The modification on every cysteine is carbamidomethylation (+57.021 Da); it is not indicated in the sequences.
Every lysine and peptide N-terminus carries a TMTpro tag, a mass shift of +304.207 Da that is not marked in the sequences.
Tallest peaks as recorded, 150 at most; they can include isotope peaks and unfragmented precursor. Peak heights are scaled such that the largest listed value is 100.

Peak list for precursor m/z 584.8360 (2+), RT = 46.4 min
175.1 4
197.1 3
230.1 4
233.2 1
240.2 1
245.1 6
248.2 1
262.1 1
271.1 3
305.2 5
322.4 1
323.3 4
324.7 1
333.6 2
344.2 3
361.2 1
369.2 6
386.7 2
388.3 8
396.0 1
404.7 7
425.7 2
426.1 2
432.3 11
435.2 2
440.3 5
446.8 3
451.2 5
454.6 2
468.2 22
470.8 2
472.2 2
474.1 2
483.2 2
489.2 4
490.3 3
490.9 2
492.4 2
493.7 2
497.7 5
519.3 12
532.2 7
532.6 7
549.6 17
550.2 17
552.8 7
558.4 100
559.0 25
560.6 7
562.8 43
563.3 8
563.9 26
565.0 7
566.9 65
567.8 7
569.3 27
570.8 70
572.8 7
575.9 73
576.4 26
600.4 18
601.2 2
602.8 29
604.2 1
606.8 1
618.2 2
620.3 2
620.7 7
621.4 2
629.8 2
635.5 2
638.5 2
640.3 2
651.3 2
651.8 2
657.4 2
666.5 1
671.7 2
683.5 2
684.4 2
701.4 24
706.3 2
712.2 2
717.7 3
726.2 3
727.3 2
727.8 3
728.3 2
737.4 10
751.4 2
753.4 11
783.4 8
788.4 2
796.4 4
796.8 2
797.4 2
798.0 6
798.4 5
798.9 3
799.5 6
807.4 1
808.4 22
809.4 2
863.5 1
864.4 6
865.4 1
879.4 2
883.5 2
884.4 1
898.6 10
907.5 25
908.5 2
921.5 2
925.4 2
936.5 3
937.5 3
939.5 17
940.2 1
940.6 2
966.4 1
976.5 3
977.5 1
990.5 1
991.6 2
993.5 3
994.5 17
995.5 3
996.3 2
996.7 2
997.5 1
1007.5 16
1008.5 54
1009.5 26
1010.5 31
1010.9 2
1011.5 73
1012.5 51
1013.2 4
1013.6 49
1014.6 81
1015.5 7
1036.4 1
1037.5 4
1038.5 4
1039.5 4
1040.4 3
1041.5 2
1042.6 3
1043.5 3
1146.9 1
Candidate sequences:
1. YTPAAVSR [very high, 99%]
Modifications: only the fixed ones; Protein: ATP-grasp domain-containing protein (KY5_4723, A0A291QDG3); Protein positions: 58-65; Organism: Streptomyces formicae; Order not fixed by the main ion series: P3-A4
Assignments:
y1 175.1
y4 432.3
y6 600.4
y7 701.4
b1 468.2
b2 569.3
b4 737.4
b5 808.4
b6 907.5
b7 994.5
y2-NH3 245.1
y3-NH3 344.2
b7-H2O 976.5
a1 440.3
a3 638.5
parent-H2O^2 575.9
y6 M+1 601.2
b5 M+1 809.4
b6 M+1 908.5
b7-H2O M+1 977.5
b7 M+1 995.5

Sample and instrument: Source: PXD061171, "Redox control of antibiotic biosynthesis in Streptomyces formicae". The sample comes from Streptomyces formicae. The sample: material: whole-cell biomass; medium: SFM agar; time: 5 days growth. Protease for the digest: trypsin. Tandem mass spectra were obtained on Orbitrap Eclipse by means of CID fragmentation. Low-resolution MS/MS; allow 0.5 m/z on fragment masses.